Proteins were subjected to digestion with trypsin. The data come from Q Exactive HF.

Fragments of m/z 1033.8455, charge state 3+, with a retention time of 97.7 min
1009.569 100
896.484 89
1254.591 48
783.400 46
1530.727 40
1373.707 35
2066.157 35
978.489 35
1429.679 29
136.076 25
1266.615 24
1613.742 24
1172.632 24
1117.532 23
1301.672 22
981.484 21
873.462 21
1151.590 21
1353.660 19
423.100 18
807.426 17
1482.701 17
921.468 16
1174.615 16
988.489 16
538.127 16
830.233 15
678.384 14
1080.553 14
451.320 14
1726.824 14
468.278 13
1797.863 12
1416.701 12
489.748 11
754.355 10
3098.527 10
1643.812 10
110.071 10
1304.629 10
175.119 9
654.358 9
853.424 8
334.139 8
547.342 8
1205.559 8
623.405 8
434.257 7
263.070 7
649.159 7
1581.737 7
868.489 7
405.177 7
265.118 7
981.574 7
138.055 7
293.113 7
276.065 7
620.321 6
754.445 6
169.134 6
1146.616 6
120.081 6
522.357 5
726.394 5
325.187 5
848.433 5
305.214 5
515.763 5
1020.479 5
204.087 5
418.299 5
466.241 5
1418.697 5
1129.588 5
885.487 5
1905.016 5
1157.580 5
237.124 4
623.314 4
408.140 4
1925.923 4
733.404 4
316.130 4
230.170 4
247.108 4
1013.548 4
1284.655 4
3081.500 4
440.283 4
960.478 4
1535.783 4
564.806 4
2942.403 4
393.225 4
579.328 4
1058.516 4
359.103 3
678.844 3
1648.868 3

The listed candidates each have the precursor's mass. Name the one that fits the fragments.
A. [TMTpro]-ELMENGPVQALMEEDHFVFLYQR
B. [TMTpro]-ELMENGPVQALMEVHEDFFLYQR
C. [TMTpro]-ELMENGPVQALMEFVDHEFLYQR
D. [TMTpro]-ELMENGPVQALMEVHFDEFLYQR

Pick B, [TMTpro]-ELMENGPVQALMEVHEDFFLYQR. b and y ion matches: 18 for A, 22 for B, 18 for C and 20 for D.

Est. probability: 99%
Ion assignments: y1 at 175.119 | y3 at 466.241 | y4 at 579.328 | y5 at 726.394 | y6 at 873.462 | y7 at 988.489 | y8 at 1117.532 | y9 at 1254.591 | y10 at 1353.660 | y11 at 1482.701 | y12 at 1613.742 | y13 at 1726.824 | y14 at 1797.863 | y15 at 1925.923 | b1 at 434.257 | b2 at 547.342 | b3 at 678.384 | b4 at 807.426 | b5 at 921.468 | b6 at 978.489 | b8 at 1174.615 | b10 at 1373.707 | b6-H2O at 960.478 | b7-NH3 at 1058.516 | b8-NH3 at 1157.580 | b9-H2O at 1284.655 | a8 at 1146.616 | int. PVQ at 325.187 | imm H at 110.071 | imm F at 120.081 | imm Y at 136.076 | intact tag at 305.214